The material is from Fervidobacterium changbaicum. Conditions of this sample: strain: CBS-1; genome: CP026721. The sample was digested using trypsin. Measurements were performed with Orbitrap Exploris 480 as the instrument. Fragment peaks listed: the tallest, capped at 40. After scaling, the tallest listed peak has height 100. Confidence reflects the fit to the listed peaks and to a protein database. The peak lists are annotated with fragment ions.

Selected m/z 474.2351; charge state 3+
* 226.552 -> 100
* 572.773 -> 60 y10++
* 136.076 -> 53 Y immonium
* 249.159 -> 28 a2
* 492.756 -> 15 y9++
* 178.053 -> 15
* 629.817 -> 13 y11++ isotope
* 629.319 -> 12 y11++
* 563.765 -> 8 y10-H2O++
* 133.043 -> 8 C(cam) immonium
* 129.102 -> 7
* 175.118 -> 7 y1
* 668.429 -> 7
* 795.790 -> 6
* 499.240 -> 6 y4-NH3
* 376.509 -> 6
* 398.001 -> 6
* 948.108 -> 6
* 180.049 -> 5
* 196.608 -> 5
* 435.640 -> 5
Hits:
  YLC(cam)GASRPGHFR: 0.90
Modifications: carbamidomethylation on C3 | Elemental formula: C62H93N21O16S | Theoretical neutral mass: 1419.6830 Da | Mass error: +0.3 ppm | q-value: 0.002 | Protein match: Pantothenate synthetase (panC, A0ABX5QSG5) | Residues: 115-126 | Measured neutral mass: 1419.683 Da